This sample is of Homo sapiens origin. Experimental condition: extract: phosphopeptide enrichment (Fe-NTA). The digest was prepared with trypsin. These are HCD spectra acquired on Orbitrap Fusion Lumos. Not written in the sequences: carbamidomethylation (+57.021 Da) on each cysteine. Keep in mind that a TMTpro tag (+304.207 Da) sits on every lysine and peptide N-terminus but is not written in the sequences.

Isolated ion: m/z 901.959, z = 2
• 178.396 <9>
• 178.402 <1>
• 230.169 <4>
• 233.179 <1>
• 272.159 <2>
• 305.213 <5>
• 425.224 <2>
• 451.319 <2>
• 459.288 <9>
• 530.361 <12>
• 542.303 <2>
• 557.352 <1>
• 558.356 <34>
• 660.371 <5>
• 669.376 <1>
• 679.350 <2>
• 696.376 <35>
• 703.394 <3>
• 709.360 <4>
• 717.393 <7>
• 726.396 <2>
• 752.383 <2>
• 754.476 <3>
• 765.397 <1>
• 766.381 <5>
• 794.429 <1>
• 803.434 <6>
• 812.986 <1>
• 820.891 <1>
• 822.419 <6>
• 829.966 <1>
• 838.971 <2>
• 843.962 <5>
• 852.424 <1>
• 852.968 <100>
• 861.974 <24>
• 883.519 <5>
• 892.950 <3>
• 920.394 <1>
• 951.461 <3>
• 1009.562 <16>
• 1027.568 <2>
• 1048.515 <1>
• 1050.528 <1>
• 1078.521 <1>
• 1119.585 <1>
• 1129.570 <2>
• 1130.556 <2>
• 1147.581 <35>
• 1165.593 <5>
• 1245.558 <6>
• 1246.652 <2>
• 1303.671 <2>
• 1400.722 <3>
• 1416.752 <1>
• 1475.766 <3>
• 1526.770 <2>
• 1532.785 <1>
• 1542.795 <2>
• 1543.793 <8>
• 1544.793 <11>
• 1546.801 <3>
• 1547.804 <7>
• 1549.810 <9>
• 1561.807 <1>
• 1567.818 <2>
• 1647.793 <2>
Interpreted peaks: 272.16 = y(3), 542.30 = y(5), 696.38 = y(7), 920.39 = y(9), 1245.56 = y(12), 459.29 = b(2), 558.36 = b(3), 754.48 = b(5), 883.52 = b(6), 709.36 = b(11)^2+, 766.38 = b(12)^2+, 679.35 = y(7)-NH3, 765.40 = y(8)-H3PO4, 822.42 = y(9)-H3PO4, 951.46 = y(10)-H3PO4, 1050.53 = y(11)-H3PO4, 1147.58 = y(12)-H3PO4, 1246.65 = y(13)-H3PO4, 1303.67 = y(14)-H3PO4, 1009.56 = b(8)-H3PO4, 660.37 = b(11)-H3PO4^2+, 717.39 = b(12)-H3PO4^2+, 794.43 = b(14)-H3PO4^2+, 530.36 = a(3), 852.97 = precursor-H3PO4^2+, 892.95 = precursor-H2O^2+, 425.22 = PGRN internal, 305.21 = intact tag
Top hit: PGVPVEGS(+79.97)PGRNPGV (confident, 99%)
Calculated mass: 1801.9049 Da | Bond coverage: 8 of 14 | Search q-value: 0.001 | From protein: Metal transporter CNNM3 (CNNM3, Q8NE01) | Neutral mass: 1801.903 Da